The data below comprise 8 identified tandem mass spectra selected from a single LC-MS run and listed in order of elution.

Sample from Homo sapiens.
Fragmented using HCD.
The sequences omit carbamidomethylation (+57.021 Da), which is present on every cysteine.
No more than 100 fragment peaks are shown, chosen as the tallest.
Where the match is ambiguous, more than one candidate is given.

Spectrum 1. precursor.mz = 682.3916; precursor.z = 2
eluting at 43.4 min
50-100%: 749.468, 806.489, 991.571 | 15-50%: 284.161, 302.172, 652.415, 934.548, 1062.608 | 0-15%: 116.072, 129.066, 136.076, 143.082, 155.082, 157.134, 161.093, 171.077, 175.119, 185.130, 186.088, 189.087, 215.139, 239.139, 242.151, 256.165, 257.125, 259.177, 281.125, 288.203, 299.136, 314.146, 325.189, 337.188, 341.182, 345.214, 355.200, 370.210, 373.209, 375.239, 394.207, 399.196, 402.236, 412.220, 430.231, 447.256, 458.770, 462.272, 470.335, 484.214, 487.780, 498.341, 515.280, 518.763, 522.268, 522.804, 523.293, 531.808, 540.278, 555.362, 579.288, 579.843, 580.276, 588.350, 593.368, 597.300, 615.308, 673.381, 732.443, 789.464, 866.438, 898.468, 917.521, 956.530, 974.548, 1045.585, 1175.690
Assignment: STIAGQGPPGPILR
Estimated probability: 0.99
Other contenders: none in contention
Modifications: none | Share of listed intensity explained: 92% | Protein: Interleukin-27 receptor subunit alpha (IL27RA, Q6UWB1)
Peak labels: 806.489 y8 | 749.468 y7 | 991.571 y10 | 284.161 b3-H2O | 1062.608 y11 | 302.172 b3 | 934.548 y9 | 652.415 y6 | 373.209 b4 | 189.087 b2 | 175.119 y1 | 555.362 y5 | 375.239 y7++ | 288.203 y2 | 974.548 y10-NH3 | 498.341 y4 | 412.220 b5-H2O | 597.300 b7-H2O | 257.125 int AGQ | 185.130 int IA | 1045.585 y11-NH3 | 615.308 b7 | 370.210 int IAGQ | 917.521 y9-NH3 | 355.200 b4-H2O | 171.077 b2-H2O | 161.093 a2 | 186.088 int GQ | 673.381 precursor-H2O++ | 314.146 int AGQG | 732.443 y7-NH3 | 588.350 y12++ | 402.236 a5 | 540.278 b6-H2O | 523.293 y11-NH3++ | 1175.690 y12 | 789.464 y8-NH3 | 430.231 b5 | 215.139 int TI | 242.151 int IAG | 531.808 y11++ | 157.134 int IA-CO | 487.780 y10-NH3++ | 129.066 int AG | 462.272 int PPGPI | 155.082 int GP | 866.438 b10 | 345.214 a4

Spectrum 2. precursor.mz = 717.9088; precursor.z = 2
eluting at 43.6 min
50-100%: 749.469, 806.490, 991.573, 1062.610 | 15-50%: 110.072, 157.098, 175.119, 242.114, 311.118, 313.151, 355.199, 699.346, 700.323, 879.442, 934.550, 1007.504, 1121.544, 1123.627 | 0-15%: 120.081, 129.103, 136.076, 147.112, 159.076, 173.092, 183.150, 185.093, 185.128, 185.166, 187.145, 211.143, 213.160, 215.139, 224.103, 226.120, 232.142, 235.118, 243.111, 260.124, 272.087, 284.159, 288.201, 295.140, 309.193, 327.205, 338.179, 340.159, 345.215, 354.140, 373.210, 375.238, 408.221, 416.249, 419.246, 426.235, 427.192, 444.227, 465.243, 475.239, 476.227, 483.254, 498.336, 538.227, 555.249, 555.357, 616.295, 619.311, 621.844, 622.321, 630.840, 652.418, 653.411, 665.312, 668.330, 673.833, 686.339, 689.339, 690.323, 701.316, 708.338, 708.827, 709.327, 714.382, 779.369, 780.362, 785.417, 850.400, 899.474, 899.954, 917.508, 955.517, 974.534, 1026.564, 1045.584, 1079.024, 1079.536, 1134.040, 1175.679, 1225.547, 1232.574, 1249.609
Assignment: ASTIAGQGPPGPILR
Estimated probability: 0.99
Other contenders: none in contention
Modifications: none | Share of listed intensity explained: 47% | Protein: Interleukin-27 receptor subunit alpha (IL27RA, Q6UWB1)
Peak labels: 806.490 y8 | 991.573 y10 | 749.469 y7 | 1062.610 y11 | 242.114 b3-H2O | 175.119 y1 | 934.550 y9 | 355.199 b4-H2O | 652.418 y6 | 373.210 b4 | 260.124 b3 | 426.235 b5-H2O | 345.215 a4 | 243.111 int GQG | 187.145 int TI-CO | 974.534 y10-NH3 | 183.150 int PI-CO | 215.139 int TI | 1045.584 y11-NH3 | 375.238 y7++ | 1175.679 y12 | 498.336 y4 | 668.330 b8-H2O | 288.201 y2 | 159.076 b2 | 555.357 y5 | 211.143 int PI | 686.339 b8 | 185.128 int IA | 483.254 b6-H2O

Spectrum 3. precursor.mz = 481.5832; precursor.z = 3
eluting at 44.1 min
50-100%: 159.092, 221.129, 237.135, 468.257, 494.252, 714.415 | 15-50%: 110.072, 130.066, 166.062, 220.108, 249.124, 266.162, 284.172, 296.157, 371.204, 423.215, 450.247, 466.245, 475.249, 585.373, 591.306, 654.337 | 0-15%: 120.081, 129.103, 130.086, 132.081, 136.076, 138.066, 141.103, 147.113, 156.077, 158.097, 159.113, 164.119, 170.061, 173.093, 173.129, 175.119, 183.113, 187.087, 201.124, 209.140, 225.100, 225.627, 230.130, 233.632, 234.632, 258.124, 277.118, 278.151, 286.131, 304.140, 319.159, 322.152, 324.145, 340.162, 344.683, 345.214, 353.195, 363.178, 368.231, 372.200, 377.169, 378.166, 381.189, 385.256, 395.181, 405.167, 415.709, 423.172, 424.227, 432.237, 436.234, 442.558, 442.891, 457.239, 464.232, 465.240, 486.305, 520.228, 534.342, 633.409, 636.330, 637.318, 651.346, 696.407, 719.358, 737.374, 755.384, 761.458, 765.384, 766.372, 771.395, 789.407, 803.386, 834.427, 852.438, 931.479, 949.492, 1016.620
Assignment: VHWAPPTWPSHK
Estimated probability: 0.99
Other contenders: none in contention
Modifications: none | Share of listed intensity explained: 61% | Protein: Interleukin-27 receptor subunit alpha (IL27RA, Q6UWB1)
Peak labels: 159.092 immonium W | 468.257 y4 | 494.252 b4 | 237.135 b2 | 110.072 immonium H | 423.215 b3 | 591.306 b5 | 284.172 y2 | 466.245 y8-H2O++ | 475.249 y8++ | 654.337 y5 | 450.247 y4-H2O | 296.157 b5++ | 266.162 y2-H2O | 371.204 y3 | 225.100 int SH | 789.407 b7 | 129.103 y1-H2O | 852.438 y7 | 234.632 y4++ | 755.384 y6 | 322.152 int PSH | 209.140 a2 | 771.395 b7-H2O | 395.181 int HWA | 147.113 y1 | 304.140 int PSH-H2O | 324.145 int HW | 353.195 y3-H2O | 258.124 int WA | 834.427 y7-H2O | 130.086 y1-NH3 | 230.130 int WA-CO | 319.159 y5-NH3++ | 636.330 y5-H2O | 225.627 y4-H2O++ | 949.492 y8 | 737.374 y6-H2O | 931.479 y8-H2O | 344.683 b6++

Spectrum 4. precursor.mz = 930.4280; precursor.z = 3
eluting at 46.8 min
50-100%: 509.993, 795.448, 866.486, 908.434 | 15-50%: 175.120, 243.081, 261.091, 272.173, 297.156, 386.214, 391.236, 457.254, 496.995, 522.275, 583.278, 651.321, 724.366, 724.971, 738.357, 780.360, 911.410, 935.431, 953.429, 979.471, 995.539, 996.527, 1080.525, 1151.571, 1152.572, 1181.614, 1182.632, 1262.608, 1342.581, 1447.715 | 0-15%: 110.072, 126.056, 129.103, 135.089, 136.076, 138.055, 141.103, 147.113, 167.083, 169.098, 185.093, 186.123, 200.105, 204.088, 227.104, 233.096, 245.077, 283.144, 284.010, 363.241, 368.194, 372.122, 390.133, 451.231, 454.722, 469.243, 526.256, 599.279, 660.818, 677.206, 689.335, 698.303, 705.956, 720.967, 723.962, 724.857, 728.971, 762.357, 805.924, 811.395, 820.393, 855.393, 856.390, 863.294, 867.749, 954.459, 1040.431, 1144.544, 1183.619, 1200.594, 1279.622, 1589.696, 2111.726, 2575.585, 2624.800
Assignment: EMEPPPVMESSQPAQATAPLDSGYEK
Estimated probability: 0.99
Other contenders: none in contention
Modifications: none | Share of listed intensity explained: 45% | Protein: Interleukin-27 receptor subunit alpha (IL27RA, Q6UWB1)
Peak labels: 908.434 y8 | 1080.525 y10 | 979.471 y9 | 297.156 int QPA | 1152.572 y11 M+1 | 651.321 int PPPVME | 1151.571 y11 | 911.410 b8 | 391.236 int PPPV | 780.360 b7 | 1447.715 y14 | 243.081 b2-H2O | 583.278 y5 | 724.366 y14++ | 522.275 int PPPVM | 1262.608 y12-NH3 | 1342.581 b12 | 261.091 b2 | 233.096 a2 | 1200.594 y23++ | 454.722 y8++ | 1279.622 y12 | 698.303 y6 | 368.194 int PAQA | 762.357 b7-H2O | 1040.431 b9 | 372.122 b3-H2O | 811.395 y7 | 469.243 int PAQAT | 390.133 b3 | 136.076 immonium Y | 147.113 y1 | 129.103 y1-H2O

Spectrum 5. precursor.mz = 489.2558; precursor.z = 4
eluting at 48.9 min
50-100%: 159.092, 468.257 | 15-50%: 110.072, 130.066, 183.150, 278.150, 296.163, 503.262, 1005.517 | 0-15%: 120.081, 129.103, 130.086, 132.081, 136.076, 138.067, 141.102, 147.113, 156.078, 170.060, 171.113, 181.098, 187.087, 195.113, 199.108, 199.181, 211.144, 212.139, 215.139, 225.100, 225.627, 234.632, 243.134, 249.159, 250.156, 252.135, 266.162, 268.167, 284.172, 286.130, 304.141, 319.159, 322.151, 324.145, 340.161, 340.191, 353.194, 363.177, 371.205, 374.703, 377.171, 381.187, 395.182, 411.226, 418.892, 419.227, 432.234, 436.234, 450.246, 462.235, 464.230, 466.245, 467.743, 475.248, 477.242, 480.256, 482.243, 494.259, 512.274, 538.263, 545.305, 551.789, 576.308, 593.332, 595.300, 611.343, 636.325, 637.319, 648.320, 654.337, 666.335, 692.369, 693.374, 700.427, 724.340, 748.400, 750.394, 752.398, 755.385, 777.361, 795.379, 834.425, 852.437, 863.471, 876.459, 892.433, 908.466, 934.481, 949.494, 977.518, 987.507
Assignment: PLEATVHWAPPTWPSHK
Estimated probability: 0.99
Other contenders: none in contention
Modifications: none | Share of listed intensity explained: 77% | Protein: Interleukin-27 receptor subunit alpha (IL27RA, Q6UWB1)
Peak labels: 159.092 immonium W | 468.257 y4 | 503.262 b9++ | 1005.517 b9 | 110.072 immonium H | 183.150 a2 | 278.150 int PPT-H2O | 296.163 int PPT | 284.172 y2 | 551.789 b10++ | 234.632 y4++ | 467.743 b8++ | 371.205 y3 | 450.246 y4-H2O | 211.144 b2 | 225.100 int SH | 654.337 y5 | 748.400 b7 | 266.162 y2-H2O | 304.141 int PSH-H2O | 322.151 int PSH | 129.103 y1-H2O | 494.259 b5-H2O | 225.627 y4-H2O++ | 934.481 b8 | 374.703 b7++ | 147.113 y1 | 475.248 y8++ | 353.194 y3-H2O | 593.332 b6-H2O | 319.159 y5-NH3++ | 595.300 y10-NH3++ | 466.245 y8-H2O++ | 411.226 b4 | 340.191 b3 | 755.385 y6 | 395.182 int HWA | 130.086 y1-NH3 | 324.145 int HW | 195.113 int PP | 852.437 y7 | 171.113 int PT-CO | 512.274 b5 | 636.325 y5-H2O | 215.139 int LE-CO | 987.507 b9-H2O | 243.134 int LE | 611.343 b6 | 949.494 y8 | 181.098 int PT-H2O | 977.518 a9 | 199.108 int PT | 834.425 y7-H2O | 482.243 int PPTW

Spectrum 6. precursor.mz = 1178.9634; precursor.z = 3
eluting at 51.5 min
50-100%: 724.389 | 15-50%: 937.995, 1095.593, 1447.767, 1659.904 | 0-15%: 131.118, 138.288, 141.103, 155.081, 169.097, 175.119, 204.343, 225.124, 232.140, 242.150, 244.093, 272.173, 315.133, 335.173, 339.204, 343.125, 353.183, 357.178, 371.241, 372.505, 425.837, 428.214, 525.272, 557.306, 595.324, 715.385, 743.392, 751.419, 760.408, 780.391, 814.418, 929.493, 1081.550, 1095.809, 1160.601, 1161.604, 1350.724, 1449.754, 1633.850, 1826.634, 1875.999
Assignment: [Acetyl]-REELAPLVGPTLWRLQDAPPGTPAIAWGEVPR
Estimated probability: 0.90
Other contenders: none in contention
Modifications: acetylation on the N-terminus | Share of listed intensity explained: 85% | Protein: Interleukin-27 receptor subunit alpha (IL27RA, Q6UWB1)
Peak labels: 724.389 y14++ | 1659.904 y31-H2O++ | 1095.593 y10 | 1447.767 y14 | 937.995 y18++ | 1350.724 y13 | 357.178 int LQD | 428.214 int LQDA | 272.173 y2 | 715.385 y14-H2O++ | 557.306 y5 | 814.418 y7 | 242.150 int LQ | 1161.604 b21-NH3++ | 743.392 y6 | 353.183 int PPGT | 929.493 y18-NH3++ | 1633.850 y16 | 169.097 int AP | 315.133 int QDA | 371.241 y3 | 244.093 int QD | 141.103 int AP-CO | 175.119 y1 | 155.081 int GP

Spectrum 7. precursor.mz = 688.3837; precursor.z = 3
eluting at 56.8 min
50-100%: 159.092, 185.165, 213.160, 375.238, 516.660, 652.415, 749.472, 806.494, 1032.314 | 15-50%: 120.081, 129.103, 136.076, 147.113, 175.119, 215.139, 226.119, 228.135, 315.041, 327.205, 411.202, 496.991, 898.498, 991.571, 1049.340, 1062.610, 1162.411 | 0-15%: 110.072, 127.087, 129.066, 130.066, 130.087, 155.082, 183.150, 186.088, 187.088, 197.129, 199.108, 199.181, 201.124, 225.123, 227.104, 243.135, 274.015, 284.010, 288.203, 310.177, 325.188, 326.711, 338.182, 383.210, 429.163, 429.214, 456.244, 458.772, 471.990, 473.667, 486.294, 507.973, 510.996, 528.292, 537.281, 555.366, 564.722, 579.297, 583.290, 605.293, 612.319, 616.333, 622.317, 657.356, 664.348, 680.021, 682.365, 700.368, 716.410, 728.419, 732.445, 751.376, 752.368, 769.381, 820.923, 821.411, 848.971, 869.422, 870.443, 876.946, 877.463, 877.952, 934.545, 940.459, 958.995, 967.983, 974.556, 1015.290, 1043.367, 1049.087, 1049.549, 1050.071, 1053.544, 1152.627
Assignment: ELWVTASTIAGQGPPGPILR
Estimated probability: 0.99
Other contenders: none in contention
Modifications: none | Share of listed intensity explained: 37% | Protein: Interleukin-27 receptor subunit alpha (IL27RA, Q6UWB1)
Peak labels: 806.494 y8 | 749.472 y7 | 652.415 y6 | 159.092 immonium W | 375.238 y7++ | 991.571 y10 | 1062.610 y11 | 175.119 y1 | 215.139 a2 | 411.202 b3-H2O | 326.711 y6++ | 700.368 b6 | 243.135 b2 | 429.214 b3 | 555.366 y5 | 288.203 y2 | 934.545 y9 | 870.443 b8-H2O | 225.123 b2-H2O | 732.445 y7-NH3

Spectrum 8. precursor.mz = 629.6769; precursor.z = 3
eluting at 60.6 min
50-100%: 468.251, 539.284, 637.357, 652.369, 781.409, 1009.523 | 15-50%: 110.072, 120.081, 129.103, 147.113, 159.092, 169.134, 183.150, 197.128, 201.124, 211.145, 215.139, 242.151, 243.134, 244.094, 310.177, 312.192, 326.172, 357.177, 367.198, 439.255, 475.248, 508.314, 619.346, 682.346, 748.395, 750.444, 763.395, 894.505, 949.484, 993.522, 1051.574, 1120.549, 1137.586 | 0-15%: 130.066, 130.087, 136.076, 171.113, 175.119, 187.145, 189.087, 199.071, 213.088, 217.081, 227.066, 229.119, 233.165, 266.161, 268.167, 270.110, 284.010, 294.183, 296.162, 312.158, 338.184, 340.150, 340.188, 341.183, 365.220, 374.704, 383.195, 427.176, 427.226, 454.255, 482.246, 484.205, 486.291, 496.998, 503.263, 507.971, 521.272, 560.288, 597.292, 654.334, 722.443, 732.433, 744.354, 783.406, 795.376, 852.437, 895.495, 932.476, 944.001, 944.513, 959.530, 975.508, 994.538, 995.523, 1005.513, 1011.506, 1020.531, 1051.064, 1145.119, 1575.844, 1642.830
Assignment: PLTPVEIQDLELATGYK
Estimated probability: 0.99
Other contenders: none in contention
Modifications: none | Share of listed intensity explained: 67% | Protein: Interleukin-27 receptor subunit alpha (IL27RA, Q6UWB1)
Peak labels: 637.357 b6 | 468.251 y4 | 652.369 y6 | 1009.523 y9 | 781.409 y7 | 539.284 y5 | 326.172 int PVE | 312.192 b3 | 183.150 a2 | 508.314 b5 | 211.145 b2 | 197.128 int PV | 619.346 b6-H2O | 750.444 b7 | 993.522 b9 | 367.198 y3 | 894.505 y8 | 147.113 y1 | 201.124 int VE-CO | 244.094 int QD | 357.177 int IQD | 129.103 y1-H2O | 439.255 int PVEI | 310.177 y2 | 215.139 int LT | 242.151 int IQ | 243.134 int EI | 1137.586 y10 | 169.134 int PV-CO | 682.346 int PVEIQD | 763.395 y7-H2O | 1120.549 y10-NH3 | 560.288 y10-H2O++ | 136.076 immonium Y | 229.119 int VE | 895.495 y16++ | 975.508 b9-H2O | 294.183 b3-H2O | 130.087 y1-NH3 | 722.443 a7 | 1575.844 y14 | 521.272 y5-H2O | 732.433 b7-H2O | 187.145 int LT-CO